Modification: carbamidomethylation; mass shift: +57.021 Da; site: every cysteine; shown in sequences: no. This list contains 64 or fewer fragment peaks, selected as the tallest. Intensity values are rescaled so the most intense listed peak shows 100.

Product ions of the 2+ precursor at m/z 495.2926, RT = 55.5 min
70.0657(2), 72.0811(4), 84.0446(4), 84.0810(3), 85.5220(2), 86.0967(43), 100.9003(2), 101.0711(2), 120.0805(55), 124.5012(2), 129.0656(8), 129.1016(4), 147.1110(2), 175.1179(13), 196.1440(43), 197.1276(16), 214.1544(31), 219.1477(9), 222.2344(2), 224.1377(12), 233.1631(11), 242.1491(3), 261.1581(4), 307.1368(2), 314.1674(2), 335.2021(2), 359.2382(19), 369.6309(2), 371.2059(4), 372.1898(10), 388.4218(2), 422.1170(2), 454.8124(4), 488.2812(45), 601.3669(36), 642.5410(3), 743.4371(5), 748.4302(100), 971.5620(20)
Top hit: QIFLEAIR (0.99)
Calculated monoisotopic mass: 988.5706 Da; Mass error: +0.1 ppm; Bond coverage: 5 of 7; Measured neutral mass: 988.571 Da
Fragment annotation: {"y(6)": 748.4302, "immonium F": 120.0805, "y(4)": 488.2812, "immonium L/I": 86.0967, "y(5)": 601.3669, "a(2)": 214.1544, "y(3)": 359.2382, "y(1)": 175.1179, "b(2)-H2O": 224.1377, "internal-IF-CO": 233.1631, "b(3)-NH3": 372.1898, "internal-IF": 261.1581, "b(3)-H2O": 371.2059, "immonium E-H2O": 84.0446, "b(2)": 242.1491, "a(1)": 101.0711, "internal-LEA": 314.1674}

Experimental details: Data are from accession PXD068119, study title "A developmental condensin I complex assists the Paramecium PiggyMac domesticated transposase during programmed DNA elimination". Source organism: Paramecium tetraurelia. Cleavage enzyme: trypsin. For these measurements the instrument was timsTOF Pro 2.